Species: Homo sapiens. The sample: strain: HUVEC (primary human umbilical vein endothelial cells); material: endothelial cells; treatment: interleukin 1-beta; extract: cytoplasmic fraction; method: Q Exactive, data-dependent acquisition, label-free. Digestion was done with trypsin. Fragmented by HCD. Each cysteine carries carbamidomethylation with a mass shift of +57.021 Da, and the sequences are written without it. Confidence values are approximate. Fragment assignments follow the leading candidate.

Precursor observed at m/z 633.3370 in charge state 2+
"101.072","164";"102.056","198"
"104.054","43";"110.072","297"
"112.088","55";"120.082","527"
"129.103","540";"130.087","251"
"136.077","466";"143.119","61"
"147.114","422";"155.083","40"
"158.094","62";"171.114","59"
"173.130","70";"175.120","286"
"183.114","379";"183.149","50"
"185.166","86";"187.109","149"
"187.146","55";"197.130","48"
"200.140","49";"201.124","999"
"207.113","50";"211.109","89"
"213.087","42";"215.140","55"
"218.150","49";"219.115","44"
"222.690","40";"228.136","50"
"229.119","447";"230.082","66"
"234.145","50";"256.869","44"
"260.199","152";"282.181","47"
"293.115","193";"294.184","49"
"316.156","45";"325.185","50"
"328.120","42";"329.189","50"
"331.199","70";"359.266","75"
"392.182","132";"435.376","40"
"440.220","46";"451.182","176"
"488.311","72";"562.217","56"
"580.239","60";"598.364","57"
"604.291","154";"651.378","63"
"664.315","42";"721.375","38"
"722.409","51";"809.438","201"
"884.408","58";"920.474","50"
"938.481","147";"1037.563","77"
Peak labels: 147.114 (y1) | 260.199 (y2) | 359.266 (y3) | 488.311 (y4) | 651.378 (y5) | 722.409 (y6) | 809.438 (y7) | 938.481 (y8) | 1037.563 (y9) | 229.119 (b2) | 129.103 (y1-H2O) | 130.087 (y1-NH3) | 920.474 (y8-H2O) | 211.109 (b2-H2O) | 102.056 (a1) | 201.124 (a2) | 293.115 (internal YE) | 392.182 (internal YEV) | 451.182 (internal ESAY) | 136.077 (imm(Y))
First choice: Q[+0.9840]VVESAYEVIK 0.99
Elemental formula: C57H92N12O20
Theoretical neutral mass: 1264.6551 Da
Share of listed intensity explained: 55%
Protein: L-lactate dehydrogenase A chain (LDHA, P00338)
Location: 233-243
Organism: Homo sapiens
Precursor neutral mass: 1264.659 Da
Stretches of unproven order: Q1-V2